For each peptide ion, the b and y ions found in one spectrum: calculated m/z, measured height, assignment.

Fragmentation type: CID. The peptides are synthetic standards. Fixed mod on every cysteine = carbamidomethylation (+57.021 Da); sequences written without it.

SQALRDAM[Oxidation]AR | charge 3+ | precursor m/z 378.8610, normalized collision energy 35
175.119	1	y(1)
197.099	1	y(3)++
216.098	13	b(2)
246.156	1	y(2)
278.664	1	b(5)++
287.135	3	b(3)
290.131	1	y(5)++
336.177	1	b(6)++
368.182	4	y(6)++
393.191	1	y(3)
400.219	1	b(4)
424.724	10	y(7)++
445.213	1	b(8)++
460.243	100	y(8)++
464.229	1	y(4)
480.732	1	b(9)++
524.272	1	y(9)++
556.320	1	b(5)
579.255	1	y(5)
671.347	1	b(6)
742.384	1	b(7)

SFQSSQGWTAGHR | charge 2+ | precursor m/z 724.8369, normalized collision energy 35
235.108	5	b(2)
312.178	7	y(2)
363.166	7	b(3)
364.185	2	y(6)++
369.199	31	y(3)
392.696	1	y(7)++
440.236	33	y(4)
450.198	7	b(4)
456.725	2	y(8)++
500.241	4	y(9)++
537.230	5	b(5)
541.284	73	y(5)
543.757	14	y(10)++
607.787	44	y(11)++
665.289	9	b(6)
681.321	13	y(12)++
727.363	2	y(6)
784.385	100	y(7)
908.390	11	b(8)
912.443	44	y(8)
999.476	41	y(9)
1009.437	6	b(9)
1080.474	8	b(10)
1086.508	73	y(10)
1137.496	3	b(11)
1214.566	9	y(11)
1274.555	18	b(12)

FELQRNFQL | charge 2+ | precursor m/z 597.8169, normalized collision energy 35
260.160	8	y(2)
277.118	16	b(2)
339.190	1	y(5)++
390.202	9	b(3)
403.219	1	y(6)++
407.229	3	y(3)
459.761	20	y(7)++
468.240	10	b(7)++
518.261	16	b(4)
521.272	2	y(4)
524.283	14	y(8)++
532.270	100	b(8)++
674.362	8	b(5)
677.373	11	y(5)
788.405	10	b(6)
805.432	11	y(6)
918.516	20	y(7)
935.473	25	b(7)
1047.558	1	y(8)
1063.532	2	b(8)

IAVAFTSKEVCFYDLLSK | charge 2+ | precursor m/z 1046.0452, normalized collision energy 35
347.229	11	y(3)
355.234	3	b(4)
460.313	36	y(4)
474.263	6	b(9)++
502.302	9	b(5)
575.340	26	y(5)
603.350	7	b(6)
637.310	1	y(10)++
677.347	7	b(12)++
690.382	6	b(7)
701.358	3	y(11)++
738.403	25	y(6)
744.874	11	y(12)++
758.879	5	b(13)++
795.398	14	y(13)++
816.392	35	b(14)++
818.477	15	b(8)
868.932	39	y(14)++
872.934	8	b(15)++
885.472	31	y(7)
904.450	48	y(15)++
929.476	25	b(16)++
947.520	42	b(9)
953.985	30	y(16)++
972.992	8	b(17)++
989.503	24	y(17)++
1045.502	1	y(8)
1046.588	1	b(10)
1144.571	58	y(9)
1206.619	21	b(11)
1273.613	100	y(10)
1353.687	17	b(12)
1401.708	48	y(11)
1488.740	57	y(12)
1516.750	19	b(13)
1589.788	58	y(13)
1631.777	49	b(14)
1736.856	20	y(14)
1744.861	17	b(15)
1807.894	8	y(15)
1857.946	19	b(16)
1906.962	1	y(16)
1944.978	5	b(17)

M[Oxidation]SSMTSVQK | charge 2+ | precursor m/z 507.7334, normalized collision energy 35
147.113	6	y(1)
231.140	1	y(4)++
235.075	35	b(2)
275.171	12	y(2)
322.107	9	b(3)
347.184	7	y(6)++
374.240	19	y(3)
390.700	55	y(7)++
434.216	9	y(8)++
453.147	8	b(4)
461.272	20	y(4)
554.195	13	b(5)
562.320	34	y(5)
641.227	11	b(6)
693.360	9	y(6)
740.295	13	b(7)
780.392	100	y(7)
867.424	9	y(8)
868.354	17	b(8)

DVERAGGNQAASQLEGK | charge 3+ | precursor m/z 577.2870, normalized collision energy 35
204.134	10	y(2)
215.103	7	b(2)
286.145	1	b(5)++
314.656	1	b(6)++
331.179	3	y(6)++
333.177	9	y(3)
343.167	1	b(7)++
344.145	2	b(3)
366.698	6	y(7)++
400.188	6	b(8)++
402.217	3	y(8)++
446.261	16	y(4)
464.218	74	b(9)++
466.246	6	y(9)++
499.736	90	b(10)++
500.246	62	b(4)
523.267	4	y(10)++
551.778	3	y(11)++
571.283	2	b(5)
574.320	1	y(5)
580.289	1	y(12)++
615.807	5	y(13)++
628.305	4	b(6)
642.800	6	b(13)++
661.352	58	y(6)
685.326	6	b(7)
693.858	6	y(14)++
699.342	13	b(14)++
732.389	100	y(7)
758.379	56	y(15)++
763.863	62	b(15)++
792.374	8	b(16)++
799.369	7	b(8)
803.426	37	y(8)
927.428	5	b(9)
931.484	1	y(9)
998.465	3	b(10)
1045.527	1	y(10)
1069.502	2	b(11)
1102.549	1	y(11)
1156.534	1	b(12)
1159.570	1	y(12)
1230.607	1	y(13)
1284.593	1	b(13)

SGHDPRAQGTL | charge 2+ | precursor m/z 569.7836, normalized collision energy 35
233.150	1	y(2)
282.120	8	b(3)
290.171	1	y(3)
323.188	1	y(6)++
361.172	1	b(7)++
371.714	1	y(7)++
397.147	46	b(4)
418.230	1	y(4)
425.202	6	b(8)++
429.227	1	y(8)++
453.712	5	b(9)++
489.267	6	y(5)
494.199	1	b(5)
497.757	52	y(9)++
504.236	17	b(10)++
526.268	3	y(10)++
645.368	1	y(6)
650.300	2	b(6)
721.338	2	b(7)
742.421	100	y(7)
849.396	3	b(8)
857.448	13	y(8)
906.418	2	b(9)
994.506	1	y(9)
1007.465	1	b(10)

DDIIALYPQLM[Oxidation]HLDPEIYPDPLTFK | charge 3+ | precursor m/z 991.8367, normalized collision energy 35
294.181	1	y(2)
303.186	1	y(5)++
344.145	4	b(3)
360.700	1	y(6)++
395.229	1	y(3)
409.226	1	y(7)++
457.229	3	b(4)
490.758	1	y(8)++
508.313	1	y(4)
528.266	8	b(5)
547.300	1	y(9)++
605.366	9	y(5)
641.350	12	b(6)
660.348	25	y(11)++
717.861	1	y(12)++
720.393	1	y(6)
770.397	1	b(13)++
774.403	1	y(13)++
804.414	19	b(7)
817.445	21	y(7)
827.911	7	b(14)++
842.933	3	y(14)++
876.437	2	b(15)++
916.450	4	y(15)++
940.959	7	b(16)++
972.992	1	y(16)++
980.509	17	y(8)
997.501	4	b(17)++
1029.525	1	b(9)
1079.032	20	b(18)++
1085.548	100	y(18)++
1093.593	5	y(9)
1127.559	2	b(19)++
1142.609	1	b(10)
1167.080	73	y(19)++
1222.635	2	y(10)
1223.622	37	y(20)++
1233.599	1	b(21)++
1259.140	44	y(21)++
1289.645	1	b(11)
1315.682	11	y(22)++
1319.688	14	y(11)
1340.664	1	b(23)++
1414.199	1	b(24)++
1426.703	1	b(12)
1429.738	1	y(24)++
1434.715	1	y(12)
1539.788	1	b(13)
1547.799	1	y(13)
1654.815	12	b(14)
1751.867	1	b(15)
1880.910	1	b(16)
1993.994	1	b(17)

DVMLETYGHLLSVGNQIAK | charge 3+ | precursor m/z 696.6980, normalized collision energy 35
215.103	5	b(2)
218.150	3	y(2)
230.150	1	y(4)++
287.171	1	y(5)++
331.234	4	y(3)
346.143	7	b(3)
365.216	4	y(7)++
408.732	8	y(8)++
459.227	8	b(4)
459.293	8	y(4)
465.274	3	y(9)++
523.734	6	b(9)++
573.336	17	y(5)
580.276	22	b(10)++
588.270	7	b(5)
590.346	6	y(11)++
618.857	11	y(12)++
630.357	100	y(6)
636.818	44	b(11)++
680.334	37	b(12)++
689.317	4	b(6)
700.388	1	y(13)++
729.425	19	y(7)
729.869	19	b(13)++
750.912	13	y(14)++
758.379	14	b(14)++
815.401	22	b(15)++
815.433	22	y(15)++
816.457	90	y(8)
852.381	3	b(7)
871.975	32	y(16)++
909.402	5	b(8)
929.541	17	y(9)
935.972	24	b(17)++
937.496	39	y(17)++
971.491	41	b(18)++
987.030	3	y(18)++
1042.625	3	y(10)
1046.461	12	b(9)
1159.545	35	b(10)
1179.684	1	y(11)
1236.706	1	y(12)
1272.629	13	b(11)
1359.661	3	b(12)
1399.769	1	y(13)
1458.730	9	b(13)

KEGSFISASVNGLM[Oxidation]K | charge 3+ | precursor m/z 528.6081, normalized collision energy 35
158.087	1	b(3)++
204.120	1	y(3)++
258.145	2	b(2)
275.137	2	b(5)++
289.652	3	y(5)++
294.148	6	y(2)
315.166	2	b(3)
331.679	4	b(6)++
339.186	6	y(6)++
375.195	7	b(7)++
382.702	15	y(7)++
402.198	27	b(4)
407.232	7	y(3)
410.714	13	b(8)++
418.221	15	y(8)++
454.230	30	b(9)++
461.737	19	y(9)++
464.254	41	y(4)
503.764	32	b(10)++
518.279	10	y(10)++
549.267	25	b(5)
560.785	25	b(11)++
578.297	100	y(5)
589.296	7	b(12)++
591.813	2	y(11)++
645.838	8	b(13)++
662.351	42	b(6)
677.365	37	y(6)
719.356	45	b(14)++
728.361	9	y(14)++
749.383	15	b(7)
764.397	43	y(7)
820.420	11	b(8)
835.434	6	y(8)
907.452	9	b(9)
922.466	8	y(9)
1006.520	2	b(10)
1035.550	1	y(10)
1182.619	1	y(11)

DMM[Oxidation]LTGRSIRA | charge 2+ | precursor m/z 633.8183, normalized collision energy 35
246.156	1	y(2)
247.075	1	b(2)
330.201	1	y(6)++
359.240	1	y(3)
394.110	1	b(3)
411.186	1	b(7)++
437.267	1	y(8)++
446.272	1	y(4)
507.194	1	b(4)
510.785	1	y(9)++
576.305	11	y(10)++
589.294	5	b(10)++
602.373	100	y(5)
608.242	1	b(5)
659.395	1	y(6)
665.263	1	b(6)
760.442	1	y(7)
821.364	1	b(7)
873.526	1	y(8)
908.396	1	b(8)
1020.562	1	y(9)
1021.481	1	b(9)

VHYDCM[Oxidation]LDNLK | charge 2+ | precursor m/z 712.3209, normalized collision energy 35
237.135	31	b(2)
260.197	2	y(2)
338.131	1	b(5)++
374.240	9	y(3)
375.197	1	y(6)++
400.198	15	b(3)
411.649	1	b(6)++
455.212	1	y(7)++
468.191	1	b(7)++
489.267	6	y(4)
515.225	10	b(4)
525.705	1	b(8)++
582.726	2	b(9)++
594.257	1	y(9)++
602.351	3	y(5)
639.268	6	b(10)++
662.787	56	y(10)++
675.255	2	b(5)
749.386	1	y(6)
822.291	3	b(6)
909.417	15	y(7)
935.375	5	b(7)
1024.444	29	y(8)
1050.402	15	b(8)
1164.445	5	b(9)
1187.507	100	y(9)
1277.529	10	b(10)
1324.566	1	y(10)

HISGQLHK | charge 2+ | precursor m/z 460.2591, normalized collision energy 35
147.113	12	y(1)
251.150	58	b(2)
262.135	3	b(5)++
263.161	1	y(4)++
284.172	12	y(2)
335.188	4	y(6)++
338.182	7	b(3)
387.206	19	b(7)++
391.730	8	y(7)++
395.204	12	b(4)
397.256	21	y(3)
523.262	16	b(5)
525.314	16	y(4)
582.336	12	y(5)
636.346	16	b(6)
669.368	100	y(6)
773.405	18	b(7)
782.452	27	y(7)

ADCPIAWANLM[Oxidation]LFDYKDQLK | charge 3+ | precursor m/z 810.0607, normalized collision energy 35
252.145	1	y(4)++
260.197	1	y(2)
316.192	1	y(5)++
347.102	9	b(3)
388.255	1	y(3)
397.724	1	y(6)++
444.155	1	b(4)
455.237	1	y(7)++
503.282	1	y(4)
528.772	1	y(8)++
557.239	3	b(5)
585.314	1	y(9)++
628.276	6	b(6)
631.377	1	y(5)
658.831	1	y(10)++
715.373	1	y(11)++
772.395	4	y(12)++
794.441	3	y(6)
814.355	1	b(7)
885.392	2	b(8)
900.953	26	y(14)++
909.468	1	y(7)
936.472	22	y(15)++
963.450	1	b(16)++
993.014	7	y(16)++
999.435	1	b(9)
1020.963	1	b(17)++
1041.540	100	y(17)++
1056.536	1	y(8)
1084.993	1	b(18)++
1112.519	1	b(10)
1121.555	5	y(18)++
1169.620	1	y(9)
1179.069	1	y(19)++
1259.555	1	b(11)
1316.656	1	y(10)
1429.740	1	y(11)
1543.782	1	y(12)
1614.820	1	y(13)
1634.734	1	b(14)
1797.797	1	b(15)